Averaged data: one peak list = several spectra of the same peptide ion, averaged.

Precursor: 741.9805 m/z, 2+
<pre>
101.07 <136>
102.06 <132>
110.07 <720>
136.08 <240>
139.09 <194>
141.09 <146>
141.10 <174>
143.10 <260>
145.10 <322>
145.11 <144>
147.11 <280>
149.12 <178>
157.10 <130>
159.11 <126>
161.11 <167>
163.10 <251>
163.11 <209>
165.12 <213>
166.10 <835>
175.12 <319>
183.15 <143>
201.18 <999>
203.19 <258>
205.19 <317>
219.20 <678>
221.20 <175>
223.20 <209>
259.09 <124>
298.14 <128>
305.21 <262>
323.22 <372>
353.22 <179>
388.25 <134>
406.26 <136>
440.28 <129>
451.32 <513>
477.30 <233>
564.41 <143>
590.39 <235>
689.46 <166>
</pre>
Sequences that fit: {"[iTRAQ8plex]-TAIVMVLK[iTRAQ8plex]": "fairly high, 90%"}
Modifications: an iTRAQ 8-plex tag on the N-terminus and an iTRAQ 8-plex tag on K8
Intensity explained: 16%
Source protein: N-acetylmuramic acid 6-phosphate etherase (murQ, P76535)
Protein positions: 266-273
Interpreted peaks:
y1: 451.32
y2: 564.41
b1: 406.26
b2: 477.30
b3: 590.39
b4: 689.46
cleaved tag: 305.21

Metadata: Species of origin: Escherichia coli. The data were collected using HCD fragmentation.